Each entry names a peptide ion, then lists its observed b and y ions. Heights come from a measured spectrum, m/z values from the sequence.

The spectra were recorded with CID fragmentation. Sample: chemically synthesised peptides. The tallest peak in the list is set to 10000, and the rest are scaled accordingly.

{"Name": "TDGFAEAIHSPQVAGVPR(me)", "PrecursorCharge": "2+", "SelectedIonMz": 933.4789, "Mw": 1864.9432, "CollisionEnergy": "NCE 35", "peak_mz": [286.187,385.256,442.277,462.767,492.209,513.314,531.296,587.838,612.383,621.251,623.357,677.325,687.878,692.289,723.397,740.441,796.931,805.373,825.442,837.494,839.415,882.955,924.526,942.432,1029.464,1061.585,1126.516,1174.669,1245.706,1254.575,1353.643,1374.749,1424.680,1481.702,1580.770], "i": [300,200,300,200,100,400,200,200,200,200,200,100,400,600,500,400,200,900,3601,4600,100,100,10000,600,2300,6602,100,1500,1100,100,300,300,300,200,700], "assignment": ["y2","y3","y4","y9++","b5","y5","y10++","y11++","y6","b6","y12++","b13++","y13++","b7","y14++","y7","y15++","b8","y16++","y8","b17++","y17++","y9","b9","b10","y10","b11","y11","y12","b12","b13","y13","b14","b15","b16"]}

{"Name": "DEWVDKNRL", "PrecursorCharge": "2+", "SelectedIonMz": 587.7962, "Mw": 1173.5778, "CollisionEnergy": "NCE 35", "peak_mz": [245.077,288.203,387.177,402.246,431.156,444.198,465.761,522.249,530.341,645.368,744.436,773.346,887.389,930.516], "i": [500,400,100,900,2300,200,7700,10000,6499,4099,2700,100,100,800], "assignment": ["b2","y2","b6++","y3","b3","b7++","y7++","b8++","y4","y5","y6","b6","b7","y7"]}

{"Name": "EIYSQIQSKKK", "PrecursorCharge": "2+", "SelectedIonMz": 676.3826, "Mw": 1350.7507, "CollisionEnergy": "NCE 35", "peak_mz": [243.134,275.208,403.303,406.197,430.272,473.788,490.335,493.229,539.282,555.319,603.330,611.861,618.393,621.288,731.477,734.372,859.536,862.430,946.568,949.463,1077.557,1109.631,1205.652,1222.715], "i": [877,1404,702,702,351,1930,4036,351,526,9473,10000,3684,4912,1930,4736,1578,2280,1053,4561,877,1053,3684,5615,351], "assignment": ["b2","y2","y3","b3","y7++","y8++","y4","b4","b9++","y9++","b10++","y10++","y5","b5","y6","b6","y7","b7","y8","b8","b9","y9","b10","y10"]}

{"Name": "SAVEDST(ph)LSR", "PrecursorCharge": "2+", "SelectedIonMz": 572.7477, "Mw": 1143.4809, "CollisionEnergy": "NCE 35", "peak_mz": [175.119,258.145,262.151,322.144,375.235,387.187,444.179,493.713,502.214,529.232,556.249,589.246,643.281,758.308,770.260,883.344,887.351,970.377,986.419], "i": [1000,2100,2700,100,1100,1400,900,10000,1600,600,2300,300,1700,4700,200,500,5898,800,1700], "assignment": ["y1","b3","y2","y5++","y3","b4","y7++","y8++","b5","y9++","y4","b6","y5","y6","b7","b8","y7","b9","y8"]}

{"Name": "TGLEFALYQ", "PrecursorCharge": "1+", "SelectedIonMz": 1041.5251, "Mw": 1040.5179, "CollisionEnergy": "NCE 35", "peak_mz": [401.203,494.261,548.271,619.309,641.329,732.393,770.372,883.456,895.456], "i": [100,400,300,1899,500,5400,400,100,10000], "assignment": ["b4","y4","b5","b6","y5","b7","y6","y7","b8"]}

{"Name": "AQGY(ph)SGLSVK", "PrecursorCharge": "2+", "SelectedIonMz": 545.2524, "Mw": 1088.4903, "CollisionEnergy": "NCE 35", "peak_mz": [200.103,246.181,257.124,333.213,446.297,500.154,503.319,509.734,587.186,590.351,757.292,833.380,890.402,943.392], "i": [1600,100,200,600,300,800,400,700,200,900,300,600,10000,200], "assignment": ["b2","y2","b3","y3","y4","b4","y5","y9++","b5","y6","b7","y7","y8","b9"]}

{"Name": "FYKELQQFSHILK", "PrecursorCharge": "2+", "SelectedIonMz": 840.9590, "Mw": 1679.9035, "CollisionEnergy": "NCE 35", "peak_mz": [260.197,311.139,372.724,373.281,405.213,436.753,439.234,469.243,500.782,510.340,542.777,557.324,568.277,586.293,597.372,621.846,654.822,681.361,685.893,711.364,744.440,767.906,809.419,872.499,937.478,1000.557,1084.546,1113.641,1171.578,1242.684,1308.637,1370.779,1421.721,1533.842,1534.805], "i": [800,500,400,1200,200,200,700,200,300,1600,400,100,3701,100,3201,500,3601,2900,10000,3401,4399,7998,5400,3701,1801,5400,1801,6602,1600,6401,1801,1200,3301,300,1000], "assignment": ["y2","b2","y6++","y3","b6++","y7++","b3","b7++","y8++","y4","b8++","y9++","b4","b9++","y5","y10++","b10++","b5","y11++","b11++","y6","b12++","b6","y7","b7","y8","b8","y9","b9","y10","b10","y11","b11","y12","b12"]}

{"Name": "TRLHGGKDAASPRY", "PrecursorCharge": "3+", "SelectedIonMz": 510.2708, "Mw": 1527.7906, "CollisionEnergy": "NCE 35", "peak_mz": [182.081,186.124,254.653,258.156,283.164,311.675,371.240,375.722,433.236,435.235,454.235,468.754,482.746,504.273,522.267,547.789,565.320,579.786,593.304,596.315,622.342,636.328,664.341,674.366,750.437,779.368,865.464,1021.506], "i": [241,361,361,1085,361,602,602,10000,7227,2410,1566,5781,844,7109,3613,1807,1326,361,5303,241,2529,1445,6865,482,844,8433,120,120], "assignment": ["y1","b3++","b4++","b2","b5++","b6++","b3","b7++","b8++","y3","y8++","b9++","y9++","b10++","y4","b11++","b5","y11++","y5","b12++","b6","y12++","y6","b13++","b7","y7","b8","y10"]}

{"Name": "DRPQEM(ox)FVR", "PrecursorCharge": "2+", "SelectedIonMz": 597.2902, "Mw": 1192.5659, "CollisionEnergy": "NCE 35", "peak_mz": [272.135,461.726,539.777,568.291,626.289,922.445,1019.461], "i": [606,606,10000,606,606,1515,606], "assignment": ["b2","y7++","y8++","y4","b5","y7","b8"]}

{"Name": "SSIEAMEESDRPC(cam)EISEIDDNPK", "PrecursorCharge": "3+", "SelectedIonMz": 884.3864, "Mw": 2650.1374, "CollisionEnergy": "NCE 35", "peak_mz": [288.155,294.635,351.177,358.208,417.198,459.214,473.235,488.235,515.756,580.278,588.262,618.264,619.276,660.293,666.790,701.346,708.819,746.806,748.318,786.870,811.327,830.389,844.383,867.869,887.899,911.385,917.421,952.421,964.393,975.906,1016.942,1030.505,1032.448,1079.420,1082.462,1089.962,1117.981,1147.475,1159.548,1182.502,1204.497,1235.521,1239.044,1253.023,1282.560,1319.578,1332.574,1416.631,1492.604,1621.647], "i": [200,100,100,700,700,200,1100,900,300,300,2200,1100,800,200,400,3301,8301,900,1000,4299,3999,2700,2600,6299,200,1100,6699,5498,700,1700,10000,1700,1899,1200,8999,700,9902,900,600,6699,1500,5000,800,200,200,200,200,1100,100,200], "assignment": ["b3","y5++","y6++","y3","b4","y8++","y4","b5","y9++","y10++","y5","b11++","b6","y11++","b12++","y6","y12++","b13++","b7","y13++","b14++","y7","y14++","b15++","y15++","b16++","y8","y16++","b9","b17++","y17++","y9","b18++","b10","y18++","b19++","y19++","b20++","y10","y20++","b21++","b11","y21++","b22++","y22++","y11","b12","y12","b13","b14"]}

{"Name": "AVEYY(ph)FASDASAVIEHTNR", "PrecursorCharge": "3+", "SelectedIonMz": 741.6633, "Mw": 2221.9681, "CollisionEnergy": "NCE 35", "peak_mz": [289.162,300.155,385.201,390.210,434.735,463.219,470.254,513.770,527.268,549.289,606.802,650.318,656.311,685.837,706.248,759.371,769.395,853.317,868.464,880.886,917.390,924.354,939.501,962.417,967.914,1011.386,1024.936,1026.939,1097.570,1126.413], "i": [100,400,400,200,300,200,300,400,400,700,1000,3701,900,1500,1400,3501,600,400,200,3799,400,500,400,10000,200,300,200,2900,300,200], "assignment": ["y2","b3","y6++","y3","y7++","b4","y8++","y9++","y4","y10++","y11++","y12++","y5","y13++","b5","y14++","y6","b6","y7","y15++","b16++","b7","y8","y16++","b17++","b8","b18++","y17++","y10","b9"]}